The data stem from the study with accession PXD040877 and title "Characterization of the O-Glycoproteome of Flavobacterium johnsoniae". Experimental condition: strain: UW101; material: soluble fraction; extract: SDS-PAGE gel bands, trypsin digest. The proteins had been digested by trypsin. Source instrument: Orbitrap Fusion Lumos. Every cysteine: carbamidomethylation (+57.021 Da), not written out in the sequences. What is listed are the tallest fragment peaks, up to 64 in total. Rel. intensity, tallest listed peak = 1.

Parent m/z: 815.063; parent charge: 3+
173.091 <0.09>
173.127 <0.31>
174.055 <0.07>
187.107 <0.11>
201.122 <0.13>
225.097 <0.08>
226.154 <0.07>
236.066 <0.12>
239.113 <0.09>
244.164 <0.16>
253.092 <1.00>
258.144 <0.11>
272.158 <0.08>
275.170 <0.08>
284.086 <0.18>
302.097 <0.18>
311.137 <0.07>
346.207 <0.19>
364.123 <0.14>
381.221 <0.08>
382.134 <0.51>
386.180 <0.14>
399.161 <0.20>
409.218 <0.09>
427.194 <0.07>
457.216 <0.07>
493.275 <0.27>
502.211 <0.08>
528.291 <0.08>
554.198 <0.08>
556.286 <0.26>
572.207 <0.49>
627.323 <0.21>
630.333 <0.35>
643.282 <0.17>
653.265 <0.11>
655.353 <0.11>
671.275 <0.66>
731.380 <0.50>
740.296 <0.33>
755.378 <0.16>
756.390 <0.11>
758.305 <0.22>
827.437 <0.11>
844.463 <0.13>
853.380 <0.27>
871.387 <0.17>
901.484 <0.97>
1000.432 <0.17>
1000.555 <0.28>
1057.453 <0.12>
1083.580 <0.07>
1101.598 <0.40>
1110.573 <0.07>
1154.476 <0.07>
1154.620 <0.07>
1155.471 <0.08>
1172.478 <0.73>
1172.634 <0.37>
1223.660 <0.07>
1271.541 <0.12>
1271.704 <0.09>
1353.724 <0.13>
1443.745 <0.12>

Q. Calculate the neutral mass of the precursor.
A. Evaluating 3 × (m/z − 1.00728) gives 2442.167 Da.

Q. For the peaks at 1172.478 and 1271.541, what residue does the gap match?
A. Observed difference: 99.063. Matching residue: valine (V). Residue mass: 99.068.

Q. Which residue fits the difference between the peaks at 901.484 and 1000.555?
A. The step is 99.071; valine (V) has residue mass 99.068 and matches it.

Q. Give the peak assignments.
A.
275.17 → y2 +QK
346.21 → y3 +A
493.28 → y4 +F
630.33 → y5 +H
731.38 → y6 +T
844.46 → y7 +I
901.48 → y8 +G
1000.56 → y9 +V
1101.60 → y10 +T
1172.63 → y11 +A
1271.70 → y12 +V
1443.75 → y14 +GD
253.09 → b2 +DH
382.13 → b3 +E
572.21 → b4 +W[Trp->Kynurenin]
671.28 → b5 +V
758.31 → b6 +S
871.39 → b7 +I
1000.43 → b8 +E
1057.45 → b9 +G
1172.48 → b10 +D
1271.54 → b11 +V
258.14 → y2-17
827.44 → y7-17
1083.58 → y10-18
1154.62 → y11-18
364.12 → b3-18
554.20 → b4-18
653.27 → b5-18
740.30 → b6-18
853.38 → b7-18
427.19 → b7-18^2+
1154.48 → b10-18
225.10 → a2
643.28 → a5
173.09 → int(AT)
173.13 → int(SI-28)
187.11 → int(VS)
201.12 → int(SI)
239.11 → int(TH)
272.16 → int(VAT)
284.09 → int(EGD-18)
302.10 → int(EGD)
386.18 → int(THF)
409.22 → int(GITH)
457.22 → int(THFA)
1155.47 → b10-18 isotope

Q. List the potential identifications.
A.
#1 DHEW[Trp->Kynurenin]VSIEGDVATVGITHFAQK (high)

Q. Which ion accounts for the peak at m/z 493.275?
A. The peak at m/z 493.275 is the ion y4, which here means the last 4 residues (FAQK), charge 1+.